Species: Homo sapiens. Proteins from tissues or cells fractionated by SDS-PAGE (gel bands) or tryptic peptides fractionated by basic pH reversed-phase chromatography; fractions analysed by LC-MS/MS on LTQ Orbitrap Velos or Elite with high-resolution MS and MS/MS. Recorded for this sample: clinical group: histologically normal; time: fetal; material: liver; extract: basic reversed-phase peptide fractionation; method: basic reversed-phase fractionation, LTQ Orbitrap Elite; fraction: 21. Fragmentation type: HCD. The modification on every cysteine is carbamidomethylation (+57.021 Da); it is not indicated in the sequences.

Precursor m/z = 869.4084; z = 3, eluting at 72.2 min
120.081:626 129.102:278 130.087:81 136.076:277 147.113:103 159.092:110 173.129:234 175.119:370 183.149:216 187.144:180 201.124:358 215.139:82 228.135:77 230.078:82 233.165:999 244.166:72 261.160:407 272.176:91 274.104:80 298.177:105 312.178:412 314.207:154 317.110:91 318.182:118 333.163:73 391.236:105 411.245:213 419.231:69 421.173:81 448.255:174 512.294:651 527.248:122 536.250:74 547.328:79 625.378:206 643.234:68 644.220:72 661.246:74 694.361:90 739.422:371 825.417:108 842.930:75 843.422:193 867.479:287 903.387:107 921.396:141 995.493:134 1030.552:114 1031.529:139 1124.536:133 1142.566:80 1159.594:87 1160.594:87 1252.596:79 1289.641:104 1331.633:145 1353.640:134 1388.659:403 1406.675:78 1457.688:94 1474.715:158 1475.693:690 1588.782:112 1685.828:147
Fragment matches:
* 175.119 = y1+
* 312.178 = y2+
* 411.245 = y3+
* 512.294 = y4+
* 625.378 = y5+
* 739.422 = y6+
* 867.479 = y7+
* 1030.552 = y8+
* 1159.594 = y9+
* 1331.633 = y11+
* 1388.659 = y12+
* 1475.693 = y13+
* 1588.782 = y14+
* 1685.828 = y15+
* 843.422 = y15++
* 261.160 = b2+
* 318.182 = b3+
* 419.231 = b4+
* 921.396 = b9+
* 1142.566 = y9-NH3+
* 1457.688 = y13-H2O+
* 903.387 = b9-H2O+
* 233.165 = a2+
* 391.236 = a4+
* 173.129 = int. LS-CO
* 187.144 = int. IT-CO
* 201.124 = int. LS
* 215.139 = int. IT
* 228.135 = int. NI
* 230.078 = int. DN
* 274.104 = int. GTD
* 298.177 = int. PLS
* 314.207 = int. ITV
* 317.110 = int. SGGD
* 421.173 = int. Q[Deamidated]YQ
* 527.248 = int. PLSGGD
* 120.081 = imm(F)
* 136.076 = imm(Y)
* 1160.594 = y9+ 13C
Assignment: LFGTDGTDNPLSGGDQ[Deamidated]YQNITVHR (medium); else LFGTDGTDNPLSGGDQYQ[Deamidated]NITVHR (very low)
Same sequence; the site is what is uncertain.